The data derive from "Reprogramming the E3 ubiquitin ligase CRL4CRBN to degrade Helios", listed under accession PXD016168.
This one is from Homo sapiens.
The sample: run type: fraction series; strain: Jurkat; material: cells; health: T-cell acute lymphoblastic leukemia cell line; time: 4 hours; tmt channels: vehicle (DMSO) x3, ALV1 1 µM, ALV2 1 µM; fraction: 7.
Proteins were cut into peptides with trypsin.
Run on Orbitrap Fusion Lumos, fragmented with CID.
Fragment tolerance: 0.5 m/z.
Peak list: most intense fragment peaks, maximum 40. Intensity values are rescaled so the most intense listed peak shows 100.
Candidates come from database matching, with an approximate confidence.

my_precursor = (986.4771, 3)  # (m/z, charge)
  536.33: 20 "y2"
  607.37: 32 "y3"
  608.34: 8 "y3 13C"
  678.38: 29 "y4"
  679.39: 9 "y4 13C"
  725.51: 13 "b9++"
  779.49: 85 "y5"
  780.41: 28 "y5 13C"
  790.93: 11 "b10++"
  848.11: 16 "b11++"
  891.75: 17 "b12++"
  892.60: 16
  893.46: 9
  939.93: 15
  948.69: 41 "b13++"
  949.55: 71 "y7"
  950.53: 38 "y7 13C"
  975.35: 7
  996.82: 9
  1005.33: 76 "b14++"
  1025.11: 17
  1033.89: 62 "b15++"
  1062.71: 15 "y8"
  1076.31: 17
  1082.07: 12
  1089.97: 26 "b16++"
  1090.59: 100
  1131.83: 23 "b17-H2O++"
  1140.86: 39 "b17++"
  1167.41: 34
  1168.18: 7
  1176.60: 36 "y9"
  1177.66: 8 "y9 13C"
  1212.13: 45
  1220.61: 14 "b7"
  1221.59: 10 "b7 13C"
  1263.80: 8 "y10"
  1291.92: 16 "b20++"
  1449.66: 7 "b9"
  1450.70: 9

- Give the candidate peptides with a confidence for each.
  1) (+229.16)-HC(+57.02)QYTWDTQMNSNLGITAAC(+57.02)K(+229.16) (99%)

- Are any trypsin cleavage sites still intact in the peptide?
  Missed sites: 0.

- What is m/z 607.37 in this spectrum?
  The peak at m/z 607.37 comes from y3, that is, the last 3 residues (ACK), charge 1+.

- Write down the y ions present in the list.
  y2, y3, y4, y5, y7, y8, y9 and y10.

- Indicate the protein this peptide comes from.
  Tyrosyl-DNA phosphodiesterase 2 (TDP2, O95551), residues 292 to 312.